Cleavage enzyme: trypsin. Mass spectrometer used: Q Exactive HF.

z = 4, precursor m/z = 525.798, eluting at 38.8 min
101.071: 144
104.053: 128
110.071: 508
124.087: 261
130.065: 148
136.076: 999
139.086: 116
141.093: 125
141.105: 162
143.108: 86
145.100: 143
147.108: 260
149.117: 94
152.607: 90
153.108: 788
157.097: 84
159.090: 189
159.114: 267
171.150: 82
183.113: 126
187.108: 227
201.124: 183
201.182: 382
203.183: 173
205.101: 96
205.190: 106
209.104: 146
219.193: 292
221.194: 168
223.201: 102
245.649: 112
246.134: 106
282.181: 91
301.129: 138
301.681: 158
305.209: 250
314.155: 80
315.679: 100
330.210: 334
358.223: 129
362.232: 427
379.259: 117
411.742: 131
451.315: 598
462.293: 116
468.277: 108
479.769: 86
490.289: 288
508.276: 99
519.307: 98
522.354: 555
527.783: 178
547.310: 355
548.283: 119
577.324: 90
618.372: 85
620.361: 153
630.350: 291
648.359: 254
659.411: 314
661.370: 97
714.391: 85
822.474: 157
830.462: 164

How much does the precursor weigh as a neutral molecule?
2099.163 Da, found by subtracting 1.00728 from the m/z and multiplying the difference by 4.

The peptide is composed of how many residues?
14 residues.

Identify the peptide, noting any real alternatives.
{"[iTRAQ8plex]-GQGTLSVVTMYHAK[iTRAQ8plex]": 0.99}

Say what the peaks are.
| m/z | ion |
|---|---|
| 451.315 | y1 |
| 522.354 | y2 |
| 659.411 | y3 |
| 330.210 | y3++ |
| 822.474 | y4 |
| 411.742 | y4++ |
| 527.783 | y6++ |
| 577.324 | y7++ |
| 362.232 | b1 |
| 490.289 | b2 |
| 547.310 | b3 |
| 648.359 | b4 |
| 630.350 | b4-H2O |
| 830.462 | b6-H2O |
| 462.293 | a2 |
| 620.361 | a4 |
| 183.113 | internal LS-H2O |
| 187.108 | internal SV |
| 201.124 | internal LS |
| 209.104 | internal HA |
| 301.129 | internal YH |
| 101.071 | Imm-Q |
| 104.053 | Imm-M |
| 110.071 | Imm-H |
| 136.076 | Imm-Y |
| 305.209 | cleaved tag |

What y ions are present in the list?
y1, y2, y3, y4, y6 and y7.